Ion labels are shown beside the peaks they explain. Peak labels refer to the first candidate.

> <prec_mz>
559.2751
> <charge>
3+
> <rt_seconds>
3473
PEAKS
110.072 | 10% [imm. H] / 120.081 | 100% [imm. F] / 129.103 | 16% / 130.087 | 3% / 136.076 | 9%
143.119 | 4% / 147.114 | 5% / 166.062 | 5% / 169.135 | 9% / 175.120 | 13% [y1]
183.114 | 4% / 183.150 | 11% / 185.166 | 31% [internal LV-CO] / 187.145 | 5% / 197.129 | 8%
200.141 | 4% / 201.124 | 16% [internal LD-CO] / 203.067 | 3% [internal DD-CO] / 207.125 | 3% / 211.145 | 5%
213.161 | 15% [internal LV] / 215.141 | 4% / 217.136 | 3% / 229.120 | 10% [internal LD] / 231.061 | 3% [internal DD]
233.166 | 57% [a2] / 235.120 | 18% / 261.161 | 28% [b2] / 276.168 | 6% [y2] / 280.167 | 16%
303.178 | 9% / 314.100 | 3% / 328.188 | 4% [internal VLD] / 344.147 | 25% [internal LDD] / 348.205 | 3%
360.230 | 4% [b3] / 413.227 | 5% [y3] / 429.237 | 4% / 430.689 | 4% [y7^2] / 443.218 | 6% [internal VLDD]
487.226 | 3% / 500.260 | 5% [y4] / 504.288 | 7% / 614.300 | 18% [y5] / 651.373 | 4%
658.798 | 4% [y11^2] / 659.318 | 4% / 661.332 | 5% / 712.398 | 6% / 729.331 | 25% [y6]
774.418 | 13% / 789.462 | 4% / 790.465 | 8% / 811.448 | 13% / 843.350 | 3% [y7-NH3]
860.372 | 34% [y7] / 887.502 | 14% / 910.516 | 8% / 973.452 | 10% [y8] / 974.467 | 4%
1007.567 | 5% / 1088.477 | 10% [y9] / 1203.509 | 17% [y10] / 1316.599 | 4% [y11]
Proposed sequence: FLVLDDIMDNSHTR
Estimated probability: 0.99
Modified residues: none | Chemical formula: C72H114N20O24S | Calculated monoisotopic mass: 1674.8036 Da | Precursor error: -0.1 ppm | Matched intensity: 65% | Bond coverage: 12 of 13 | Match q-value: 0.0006 | Measured neutral mass: 1674.803 Da | Specificity: one end was not made by the enzyme | Order not fixed by the main ion series: F1-L2

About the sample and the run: Digestion: trypsin. Peptides were fragmented with HCD.